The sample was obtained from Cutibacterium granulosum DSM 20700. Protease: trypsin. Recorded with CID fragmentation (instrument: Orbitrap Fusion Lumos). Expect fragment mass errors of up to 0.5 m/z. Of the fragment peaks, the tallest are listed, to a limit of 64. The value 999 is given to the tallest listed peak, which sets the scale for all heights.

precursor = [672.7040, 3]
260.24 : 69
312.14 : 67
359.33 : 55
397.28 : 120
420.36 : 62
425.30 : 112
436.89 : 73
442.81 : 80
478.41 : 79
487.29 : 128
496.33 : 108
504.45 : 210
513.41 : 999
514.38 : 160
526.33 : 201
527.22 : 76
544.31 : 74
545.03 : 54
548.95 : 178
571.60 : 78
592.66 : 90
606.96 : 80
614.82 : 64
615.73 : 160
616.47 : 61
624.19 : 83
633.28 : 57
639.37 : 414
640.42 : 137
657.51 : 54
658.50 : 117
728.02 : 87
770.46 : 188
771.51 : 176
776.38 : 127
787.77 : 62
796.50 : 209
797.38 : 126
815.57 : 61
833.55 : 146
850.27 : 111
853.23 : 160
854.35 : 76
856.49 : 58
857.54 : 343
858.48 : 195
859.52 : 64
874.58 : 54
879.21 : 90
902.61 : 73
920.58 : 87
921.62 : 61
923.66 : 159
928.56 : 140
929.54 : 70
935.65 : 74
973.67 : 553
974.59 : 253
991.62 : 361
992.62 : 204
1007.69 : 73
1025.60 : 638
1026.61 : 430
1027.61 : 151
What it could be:
- TPILHATVSAPASMIEHLK - 99%
Molecular formula: C90H150N24O26S
Calculated mass: 2015.0874 Da
Error: +1.4 ppm
Matched intensity: 68%
Taxon: Cutibacterium granulosum
Neutral mass: 2015.090 Da
Order taken from the database: T1-P2, A6-V8
Interpreted peaks: y2 (260.24), b3 (312.14), y3 (397.28), b4 (425.30), b10-H2O++ (487.29), b10++ (496.33), y9-H2O++ (504.45), y9++ (513.41), y4 (526.33), y4 isotope (527.22), b11++ (545.03), y10++ (548.95), y11++ (592.66), y17+++ (606.96), b13++ or b18+++ (624.19), y5 (639.37), y5 isotope (640.42), y14++ (728.02), y6 (770.46), y15++ (796.50), b8-H2O (815.57), b8 (833.55), y16++ (853.23), y7 (857.54), y7 isotope (858.48), b17++ (879.21), b9-H2O (902.61), b9 (920.58), b9 isotope (921.62), y8 (928.56), y8 isotope (929.54), b18++ (935.65), b10 (991.62), b10 isotope (992.62), y9 (1025.60), y9 isotope (1026.61)